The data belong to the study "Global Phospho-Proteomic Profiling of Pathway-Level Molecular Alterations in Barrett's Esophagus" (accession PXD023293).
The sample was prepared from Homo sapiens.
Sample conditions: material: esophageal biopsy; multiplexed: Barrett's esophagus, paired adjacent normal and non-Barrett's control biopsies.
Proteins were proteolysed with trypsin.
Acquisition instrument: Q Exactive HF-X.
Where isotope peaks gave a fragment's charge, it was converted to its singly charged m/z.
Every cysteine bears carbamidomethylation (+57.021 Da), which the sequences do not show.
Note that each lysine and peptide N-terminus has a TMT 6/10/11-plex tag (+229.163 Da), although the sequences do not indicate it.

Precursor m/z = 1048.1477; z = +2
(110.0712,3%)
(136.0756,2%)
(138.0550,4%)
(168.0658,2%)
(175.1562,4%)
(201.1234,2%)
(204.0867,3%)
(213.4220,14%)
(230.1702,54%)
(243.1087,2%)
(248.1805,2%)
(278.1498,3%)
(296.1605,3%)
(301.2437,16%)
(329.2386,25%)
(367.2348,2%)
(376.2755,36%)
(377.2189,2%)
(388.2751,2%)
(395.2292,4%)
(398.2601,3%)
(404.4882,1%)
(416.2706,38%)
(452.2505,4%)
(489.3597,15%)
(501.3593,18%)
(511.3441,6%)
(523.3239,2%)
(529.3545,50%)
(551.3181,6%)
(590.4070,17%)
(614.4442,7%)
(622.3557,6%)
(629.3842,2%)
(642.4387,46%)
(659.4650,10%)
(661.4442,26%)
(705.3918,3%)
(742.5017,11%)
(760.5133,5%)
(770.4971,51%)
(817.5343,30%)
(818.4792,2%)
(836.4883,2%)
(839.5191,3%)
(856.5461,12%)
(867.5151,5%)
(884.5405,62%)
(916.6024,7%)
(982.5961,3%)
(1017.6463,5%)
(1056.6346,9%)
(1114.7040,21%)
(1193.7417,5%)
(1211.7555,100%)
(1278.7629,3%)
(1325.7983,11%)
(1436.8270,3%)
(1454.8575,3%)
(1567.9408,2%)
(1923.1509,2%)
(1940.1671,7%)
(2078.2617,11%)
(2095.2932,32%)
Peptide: VSLLQNPPTVGVATLK, probability 0.99
PTMs: only the fixed ones
Precursor mass error: -0.5 ppm
Matched intensity: 87%
Protein: V-set and immunoglobulin domain-containing protein 2 (VSIG2, Q96IQ7)
Protein positions: 92-107
Organism: Homo sapiens
Peak assignments:
mz,ion
201.1234,internal-SL
230.1702,whole tag
243.1087,internal-QN
278.1498,internal-PPT-H2O
296.1605,internal-PPT
301.2437,a1
329.2386,b1
376.2755,y1
388.2751,a2
395.2292,internal-PPTV
398.2601,b2-H2O
416.2706,b2
452.2505,internal-PPTVG
489.3597,y2
501.3593,a3
511.3441,b3-H2O
529.3545,b3
551.3181,internal-PPTVGV
590.4070,y3
614.4442,a4
642.4387,b4
661.4442,y4
742.5017,y5-H2O
760.5133,y5
770.4971,b5
817.5343,y6
856.5461,a6
867.5151,b6-NH3
884.5405,b6
916.6024,y7
1017.6463,y8
1114.7040,y9
1193.7417,y10-H2O
1211.7555,y10
1278.7629,b10
1325.7983,y11
1436.8270,y12-NH3
2095.2932,prec